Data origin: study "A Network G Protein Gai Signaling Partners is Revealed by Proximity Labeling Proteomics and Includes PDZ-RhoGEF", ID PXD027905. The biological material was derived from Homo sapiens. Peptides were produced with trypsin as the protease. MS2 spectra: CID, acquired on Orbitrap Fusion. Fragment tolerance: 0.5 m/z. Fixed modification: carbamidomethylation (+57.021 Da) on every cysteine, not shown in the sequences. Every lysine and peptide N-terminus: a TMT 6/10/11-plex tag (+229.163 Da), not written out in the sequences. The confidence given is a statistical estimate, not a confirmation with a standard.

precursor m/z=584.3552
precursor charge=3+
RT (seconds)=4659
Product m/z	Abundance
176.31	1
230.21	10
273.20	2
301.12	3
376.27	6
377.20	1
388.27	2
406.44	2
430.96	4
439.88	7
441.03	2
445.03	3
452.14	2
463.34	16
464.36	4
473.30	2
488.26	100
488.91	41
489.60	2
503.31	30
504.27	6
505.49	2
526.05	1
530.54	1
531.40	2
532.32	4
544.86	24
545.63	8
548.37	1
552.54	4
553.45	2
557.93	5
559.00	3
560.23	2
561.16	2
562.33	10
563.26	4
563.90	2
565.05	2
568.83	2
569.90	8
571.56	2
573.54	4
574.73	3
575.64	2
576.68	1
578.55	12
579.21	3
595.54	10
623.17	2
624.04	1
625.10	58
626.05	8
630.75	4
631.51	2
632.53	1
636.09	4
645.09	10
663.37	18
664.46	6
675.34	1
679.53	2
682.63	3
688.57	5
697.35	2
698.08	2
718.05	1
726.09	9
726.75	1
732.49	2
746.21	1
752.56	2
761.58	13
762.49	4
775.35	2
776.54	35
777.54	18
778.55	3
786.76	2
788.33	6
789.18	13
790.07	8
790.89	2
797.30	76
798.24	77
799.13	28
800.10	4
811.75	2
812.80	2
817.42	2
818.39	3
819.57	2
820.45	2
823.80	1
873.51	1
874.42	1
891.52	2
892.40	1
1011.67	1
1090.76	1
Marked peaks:
273.20: a1
376.27: y1
377.20: y1 13C
463.34: y2
464.36: y2 13C
488.26: b5(2+)
503.31: b3
504.27: b3 13C
544.86: b6(2+)
562.33: y3
563.26: y3 13C
578.55: parent-H2O(3+)
595.54: b7(2+)
625.10: y7(2+)
645.09: b8(2+)
663.37: y4
664.46: y4 13C
682.63: y8(2+)
688.57: b9(2+)
726.09: y9(2+)
776.54: y5
777.54: y5 13C
891.52: y6
892.40: y6 13C
Hits:
1) ASDKDITVSK, 99%
PTMs: only the fixed ones
Mass error: -0.4 ppm
Explained intensity: 47%
Bonds covered: 9 of 9
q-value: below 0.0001
Protein: Nuclear pore complex protein Nup153 (NUP153, P49790)
Organism: Homo sapiens